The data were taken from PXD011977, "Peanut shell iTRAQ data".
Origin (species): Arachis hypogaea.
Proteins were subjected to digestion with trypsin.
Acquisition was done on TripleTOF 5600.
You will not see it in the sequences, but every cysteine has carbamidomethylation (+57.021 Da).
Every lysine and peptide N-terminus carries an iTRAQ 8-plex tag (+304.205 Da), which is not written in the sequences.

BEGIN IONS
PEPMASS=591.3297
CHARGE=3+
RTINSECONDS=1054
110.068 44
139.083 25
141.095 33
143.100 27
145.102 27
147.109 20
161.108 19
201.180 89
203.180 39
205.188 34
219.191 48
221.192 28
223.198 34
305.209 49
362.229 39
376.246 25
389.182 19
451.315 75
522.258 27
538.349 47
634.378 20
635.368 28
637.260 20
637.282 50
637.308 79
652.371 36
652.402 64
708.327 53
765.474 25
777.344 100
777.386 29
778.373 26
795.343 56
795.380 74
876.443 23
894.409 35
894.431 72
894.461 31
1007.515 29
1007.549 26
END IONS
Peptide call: GCDASVLLNSK
Estimated probability: 99%
PTMs: only the fixed ones | Molecular formula: C61[13C]14H130N20[15N]2O24S | Calculated monoisotopic mass: 1770.9759 Da | Error: -4.9 ppm | Backbone bonds with an ion: 9 of 10 | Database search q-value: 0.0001 | Protein: Peroxidase (Ahy_Scaffold1g107154, A0A444WUN0) | Location: 69-79
Fragment assignments: 305.209: tag ion, 362.229: b1, 451.315: y1, 522.258: b2, 538.349: y2, 634.378: y3-H2O, 635.368: y3-NH3, 637.282: b3, 652.402: y3, 708.327: b4, 765.474: y4, 777.344: b5-H2O, 894.431: b6, 1007.515: b7